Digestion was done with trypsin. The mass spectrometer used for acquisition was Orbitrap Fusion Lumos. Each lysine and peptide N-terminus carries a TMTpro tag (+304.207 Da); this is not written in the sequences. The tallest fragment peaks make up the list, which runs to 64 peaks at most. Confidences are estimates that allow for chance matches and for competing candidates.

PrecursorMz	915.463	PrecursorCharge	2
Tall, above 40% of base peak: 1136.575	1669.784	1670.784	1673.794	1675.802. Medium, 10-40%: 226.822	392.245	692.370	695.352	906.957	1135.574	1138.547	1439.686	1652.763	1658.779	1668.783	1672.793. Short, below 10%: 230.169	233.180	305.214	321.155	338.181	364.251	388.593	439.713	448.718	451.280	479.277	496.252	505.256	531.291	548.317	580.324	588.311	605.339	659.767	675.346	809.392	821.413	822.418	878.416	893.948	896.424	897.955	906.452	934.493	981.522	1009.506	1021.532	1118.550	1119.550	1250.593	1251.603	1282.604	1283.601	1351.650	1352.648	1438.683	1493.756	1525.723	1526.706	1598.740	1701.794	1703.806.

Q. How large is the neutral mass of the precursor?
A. 1828.911 Da, found by subtracting 1.00728 from the m/z and multiplying the difference by 2.

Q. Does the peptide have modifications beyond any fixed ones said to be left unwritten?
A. The answer is no.

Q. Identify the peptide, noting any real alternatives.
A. SSTDNSIESGPLYR
Confidence: 0.99

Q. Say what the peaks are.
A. 1135.574: y10+, 692.370: y6+, 695.352: b4+, 392.245: b1+, 1138.547: b8+, 896.424: b6+, 605.339: y5+, 809.392: b5+, 548.317: y4+, 321.155: y2-NH3+, 1009.506: b7+, 821.413: y7+, 1283.601: b10+ isotope, 531.291: y4-NH3+, 1021.532: y9+, 305.214: whole tag, 878.416: b6-H2O+, 1250.593: y11+, 1282.604: b10+, 479.277: b2+, 580.324: b3+, 675.346: y6-NH3+, 588.311: y5-NH3+, 934.493: y8+, 1438.683: y13+, 338.181: y2+, 1118.550: y10-NH3+, 1351.650: y12+, 906.452: p-H2O++, 451.280: a2+, 364.251: a1+

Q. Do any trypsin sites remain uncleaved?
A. None.

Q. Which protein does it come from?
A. Efflux pump component MtrF (mtrF, Q6MHA6), residues 2 to 15.

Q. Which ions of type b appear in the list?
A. b1, b2, b3, b4, b5, b6, b7, b8 and b10.

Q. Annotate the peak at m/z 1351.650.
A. mz=1351.650; ion=y12+; description=the last 12 residues (TDNSIESGPLYR), charge 1+